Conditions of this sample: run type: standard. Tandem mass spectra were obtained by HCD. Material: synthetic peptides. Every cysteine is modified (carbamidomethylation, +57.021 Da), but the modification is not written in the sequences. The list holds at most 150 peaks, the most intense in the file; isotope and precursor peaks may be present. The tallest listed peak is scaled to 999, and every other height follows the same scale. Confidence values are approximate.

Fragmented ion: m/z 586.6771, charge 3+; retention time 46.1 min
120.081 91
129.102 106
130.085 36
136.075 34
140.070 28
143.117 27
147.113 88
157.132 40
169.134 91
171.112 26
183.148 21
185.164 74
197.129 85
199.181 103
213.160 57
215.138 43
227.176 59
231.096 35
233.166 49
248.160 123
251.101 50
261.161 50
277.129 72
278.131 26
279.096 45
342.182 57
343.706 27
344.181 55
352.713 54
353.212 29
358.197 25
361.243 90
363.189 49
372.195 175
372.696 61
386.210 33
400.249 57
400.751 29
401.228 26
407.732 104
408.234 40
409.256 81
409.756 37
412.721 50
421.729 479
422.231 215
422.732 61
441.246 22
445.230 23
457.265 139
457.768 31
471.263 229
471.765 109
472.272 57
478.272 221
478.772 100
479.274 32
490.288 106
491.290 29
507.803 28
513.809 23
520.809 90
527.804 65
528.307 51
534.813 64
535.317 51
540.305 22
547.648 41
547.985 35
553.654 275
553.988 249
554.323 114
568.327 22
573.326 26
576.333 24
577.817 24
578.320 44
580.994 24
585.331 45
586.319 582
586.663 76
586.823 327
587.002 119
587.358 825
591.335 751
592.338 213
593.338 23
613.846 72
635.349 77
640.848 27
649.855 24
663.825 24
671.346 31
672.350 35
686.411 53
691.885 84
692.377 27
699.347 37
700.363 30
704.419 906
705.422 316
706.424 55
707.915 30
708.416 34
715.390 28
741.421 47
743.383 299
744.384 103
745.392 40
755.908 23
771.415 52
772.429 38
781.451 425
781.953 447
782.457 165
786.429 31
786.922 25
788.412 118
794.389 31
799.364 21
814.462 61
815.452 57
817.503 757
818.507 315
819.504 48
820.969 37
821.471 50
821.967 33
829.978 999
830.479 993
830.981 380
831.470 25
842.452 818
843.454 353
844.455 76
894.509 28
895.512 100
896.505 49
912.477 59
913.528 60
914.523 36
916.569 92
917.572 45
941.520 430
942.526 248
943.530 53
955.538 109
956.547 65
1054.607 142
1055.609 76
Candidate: VPFRPSSAVLLTELTK
Estimated confidence: 0.99
Could also be: nothing close
Formula: C81H136N20O23
Intensity explained: 70%
Cleavages seen: 12 of 15
Neutral mass: 1757.009 Da
Peak annotations: 147.11 y1, 248.16 y2, 361.24 y3, 490.29 y4, 591.34 y5, 704.42 y6, 352.71 y6²⁺, 817.50 y7, 409.26 y7²⁺, 916.57 y8, 707.92 y13²⁺, 781.45 y14²⁺, 829.98 y15²⁺, 553.65 y15³⁺, 197.13 b2, 771.42 b7, 386.21 b7²⁺, 842.45 b8, 421.73 b8²⁺, 941.52 b9, 471.26 b9²⁺, 1054.61 b10, 527.80 b10²⁺, 129.10 y1-H2O, 130.09 y1-NH3, 573.33 y5-H2O, 686.41 y6-H2O, 343.71 y6-H2O²⁺, 400.25 y7-H2O²⁺, 820.97 y15-H2O²⁺, 821.47 y15-NH3²⁺, 412.72 b8-H2O²⁺, 169.13 a2, 814.46 a8, 913.53 a9, 143.12 int(AV-CO), 171.11 int(AV), 185.16 int(VL-CO), 199.18 int(LL-CO), 213.16 int(VL), 215.14 int(LT), 227.18 int(LL), 231.10 int(TE), 344.18 int(LTE), 401.23 int(PFR), 445.23 int(TELT), 457.27 int(LLTE), 672.35 int(PFRPSS), 120.08 immonium F, 353.21 y6²⁺ iso1, 400.75 y7-H2O²⁺ iso1, 409.76 y7²⁺ iso1, 422.23 b8²⁺ iso1, 422.73 b8²⁺ iso2, 471.77 b9²⁺ iso1, 491.29 y4 iso1, 528.31 b10²⁺ iso1, 553.99 y15³⁺ iso1, 554.32 y15³⁺ iso2, 592.34 y5 iso1, 593.34 y5 iso2, 705.42 y6 iso1, 706.42 y6 iso2, 708.42 y13²⁺ iso1, 781.95 y14²⁺ iso1, 782.46 y14²⁺ iso2, 818.51 y7 iso1, 819.50 y7 iso2, 821.97 y15-NH3²⁺ iso1, 830.48 y15²⁺ iso1, 830.98 y15²⁺ iso2, 843.45 b8 iso1, 844.46 b8 iso2, 917.57 y8 iso1, 942.53 b9 iso1, 943.53 b9 iso2, 1055.61 b10 iso1